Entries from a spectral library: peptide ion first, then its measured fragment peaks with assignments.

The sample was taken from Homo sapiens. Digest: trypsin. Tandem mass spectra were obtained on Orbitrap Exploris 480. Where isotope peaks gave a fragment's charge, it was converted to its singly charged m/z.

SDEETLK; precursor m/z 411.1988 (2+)
110.071	51	?
115.051	10	?
120.080	36	?
126.091	7	?
129.102	44	y_1-H2O
130.050	7	?
130.086	28	y_1-NH3
131.082	15	?
136.076	21	?
143.081	7	?
143.118	14	?
147.076	13	?
147.113	47	y_1
155.082	9	?
157.061	52	?
159.113	21	?
173.090	8	?
173.128	10	?
175.071	47	a_2
175.119	35	?
185.055	7	b_2-H2O
185.165	7	?
187.144	68	?
201.124	10	?
203.066	53	b_2
215.138	12	?
218.150	12	?
223.156	7	?
226.705	15	?
230.079	6	?
245.076	12	?
250.016	10	?
251.153	10	?
258.145	8	?
260.196	9	y_2
262.086	16	?
292.027	19	?
340.865	7	?
342.132	7	?
361.242	10	y_3
385.219	7	?
388.215	7	?
402.195	9	prec-H2O 2+
441.215	13	?
461.239	9	?
477.238	8	?
490.289	24	y_4
504.280	9	?
518.274	7	?
538.262	6	?
579.280	9	?
588.272	17	?
601.319	32	y_5-H2O
605.276	12	?
606.282	51	?
619.327	100	y_5
648.341	7	?
675.372	8	?
706.344	12	?
707.348	26	?
716.344	12	y_6-H2O
719.373	12	?
723.345	34	?
734.356	54	y_6
ID confidence: almost certain

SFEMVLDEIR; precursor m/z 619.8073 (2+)
110.072	10	?
120.081	63	immonium F
129.102	12	?
136.075	34	?
143.118	9	?
156.078	9	?
159.092	23	?
173.129	12	?
175.119	20	y_1
186.089	8	?
207.113	100	a_2
226.693	40	?
226.724	14	?
227.175	8	?
228.134	8	?
233.164	12	?
235.107	63	b_2
243.134	10	int EI
247.145	11	?
272.169	7	?
276.132	7	?
288.203	13	y_2
322.041	7	?
356.609	7	?
364.149	36	b_3
376.191	13	?
382.211	8	?
389.255	13	?
417.244	26	y_3
427.758	10	?
532.273	31	y_4
567.818	8	?
645.357	88	y_5
744.427	83	y_6
875.464	68	y_7
919.490	10	?
1004.510	80	y_8
1139.222	8	?
1253.671	26	?
ID confidence: almost certain

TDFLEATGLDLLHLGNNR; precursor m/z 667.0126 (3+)
110.072	9	immonium H
113.557	7	?
120.081	100	immonium F
129.066	10	?
129.103	14	?
130.065	8	?
136.076	27	?
147.113	9	?
159.092	14	?
175.119	10	y_1
182.080	8	?
189.088	12	a_2
199.181	9	?
200.261	9	?
201.123	14	?
203.104	9	?
217.081	39	b_2
226.689	11	?
226.718	17	?
229.156	10	?
233.165	24	int FL-CO
243.135	12	int LE
261.161	14	int FL
286.141	8	int GLD
341.020	9	?
355.070	15	?
359.028	40	?
364.151	34	b_3
429.088	31	?
460.226	30	y_4
490.270	12	?
573.311	19	y_5
611.346	15	y_11 2+
649.310	11	?
653.373	8	?
657.845	9	?
658.811	8	?
695.414	9	?
696.415	10	?
698.368	9	?
710.368	32	y_6
711.386	16	?
717.260	9	?
761.904	63	y_14 2+
762.396	36	?
774.397	10	?
821.447	8	?
823.446	19	y_7
892.471	11	?
936.545	9	y_8
1051.549	15	?
1052.572	10	?
1221.663	12	y_11
1322.718	31	y_12
1393.757	58	y_13
1504.789	47	y_14-H2O
1635.878	35	y_15
ID confidence: almost certain